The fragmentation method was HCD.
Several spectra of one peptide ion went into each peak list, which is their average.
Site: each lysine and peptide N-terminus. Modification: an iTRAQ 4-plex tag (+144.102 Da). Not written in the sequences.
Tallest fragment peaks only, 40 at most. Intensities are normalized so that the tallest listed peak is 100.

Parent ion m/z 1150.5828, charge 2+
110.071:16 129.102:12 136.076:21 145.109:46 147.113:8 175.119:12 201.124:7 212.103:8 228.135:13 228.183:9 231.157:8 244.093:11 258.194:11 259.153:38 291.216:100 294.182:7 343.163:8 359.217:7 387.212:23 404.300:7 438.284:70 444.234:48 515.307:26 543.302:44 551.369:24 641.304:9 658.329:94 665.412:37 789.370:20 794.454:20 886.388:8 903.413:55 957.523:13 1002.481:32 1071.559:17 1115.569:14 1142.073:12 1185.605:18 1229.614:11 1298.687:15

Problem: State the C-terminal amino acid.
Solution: Residue: lysine (K).

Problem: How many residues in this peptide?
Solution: Residue count: 17.

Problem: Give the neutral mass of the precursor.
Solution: 2299.151 Da, from (m/z − 1.00728) × 2.

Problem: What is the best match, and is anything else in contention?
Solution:
1) NQGVDMNVLNNYENLFK (confidence 0.99)

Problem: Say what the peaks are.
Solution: y(1) +K (291.216), y(2) +F (438.284), y(3) +L (551.369), y(4) +N (665.412), y(5) +E (794.454), y(6) +Y (957.523), y(7) +N (1071.559), y(8) +N (1185.605), y(9) +L (1298.687), b(1) +N (259.153), b(2) +Q (387.212), b(3) +G (444.234), b(4) +V (543.302), b(5) +D (658.329), b(6) +M (789.370), b(7) +N (903.413), b(8) +V (1002.481), b(9) +L (1115.569), b(10) +N (1229.614), b(5)-NH3 (641.304), b(7)-NH3 (886.388), a(1) (231.157), a(2) (359.217), a(4) (515.307), prec-NH3^2+ (1142.073), LN internal (228.135), EN internal (244.093), imm Y (136.076), tag ion (145.109)

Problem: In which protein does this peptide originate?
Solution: Merozoite surface protein 9 (MSP9, Q8I5D2), residues 29 to 45.